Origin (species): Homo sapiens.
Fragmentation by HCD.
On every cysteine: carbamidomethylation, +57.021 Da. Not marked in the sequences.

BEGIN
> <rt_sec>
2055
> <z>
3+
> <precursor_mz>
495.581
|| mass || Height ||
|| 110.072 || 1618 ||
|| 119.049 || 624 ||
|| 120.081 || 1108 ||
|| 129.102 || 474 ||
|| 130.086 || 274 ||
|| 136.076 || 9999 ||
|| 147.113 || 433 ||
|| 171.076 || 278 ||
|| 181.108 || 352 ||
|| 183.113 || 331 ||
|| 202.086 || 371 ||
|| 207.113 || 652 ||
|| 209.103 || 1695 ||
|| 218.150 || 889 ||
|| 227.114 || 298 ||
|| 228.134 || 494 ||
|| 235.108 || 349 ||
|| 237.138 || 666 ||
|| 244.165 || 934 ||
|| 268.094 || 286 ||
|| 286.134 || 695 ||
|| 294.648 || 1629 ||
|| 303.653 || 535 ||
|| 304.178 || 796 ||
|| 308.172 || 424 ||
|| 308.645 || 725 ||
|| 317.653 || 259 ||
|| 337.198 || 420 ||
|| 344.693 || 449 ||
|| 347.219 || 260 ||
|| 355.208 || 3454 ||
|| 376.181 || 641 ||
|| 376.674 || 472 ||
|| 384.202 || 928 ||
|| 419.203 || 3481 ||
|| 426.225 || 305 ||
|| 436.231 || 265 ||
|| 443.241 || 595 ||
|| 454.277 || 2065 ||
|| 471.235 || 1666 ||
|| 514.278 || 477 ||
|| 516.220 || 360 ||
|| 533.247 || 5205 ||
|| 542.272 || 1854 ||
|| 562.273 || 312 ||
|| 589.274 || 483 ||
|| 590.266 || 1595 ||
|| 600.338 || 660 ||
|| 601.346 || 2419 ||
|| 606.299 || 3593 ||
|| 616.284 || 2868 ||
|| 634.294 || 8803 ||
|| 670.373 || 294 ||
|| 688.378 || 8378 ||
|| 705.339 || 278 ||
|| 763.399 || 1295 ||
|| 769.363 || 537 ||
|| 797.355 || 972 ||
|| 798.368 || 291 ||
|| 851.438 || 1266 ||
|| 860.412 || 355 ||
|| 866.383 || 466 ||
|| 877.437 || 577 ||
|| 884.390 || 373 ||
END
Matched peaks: 147.113 -> y1 +K | 218.150 -> y2 +A | 355.208 -> y3 +H | 454.277 -> y4 +V | 601.346 -> y5 +F | 688.378 -> y6 +S | 344.693 -> y6++ | 851.438 -> y7 +Y | 426.225 -> y7++ | 304.178 -> b2 +RF | 419.203 -> b3 +D | 533.247 -> b4 +N | 634.294 -> b5 +T | 317.653 -> b5++ | 797.355 -> b6 +Y | 884.390 -> b7 +S | 129.102 -> y1-H2O | 130.086 -> y1-NH3 | 337.198 -> y3-H2O | 670.373 -> y6-H2O | 516.220 -> b4-NH3 | 616.284 -> b5-H2O | 308.645 -> b5-H2O++ | 866.383 -> b7-H2O | 606.299 -> a5 | 769.363 -> a6 | 181.108 -> int. HA-CO | 207.113 -> int. SF-CO | 209.103 -> int. HA | 235.108 -> int. SF | 308.172 -> int. VHA | 384.202 -> int. FVH | 471.235 -> int. SFVH | 110.072 -> immonium H | 120.081 -> immonium F | 136.076 -> immonium Y
Possible peptides:
  RFDNTYSFVHAK (99%)
Modified residues: none
Elemental formula: C68H97N19O19
Matched intensity: 80%
From protein: SEC14-like protein 3 (SEC14L3, Q9UDX4)
Protein positions: 364-375
Observed mass: 1483.721 Da
Order not fixed by the main ion series: R1-F2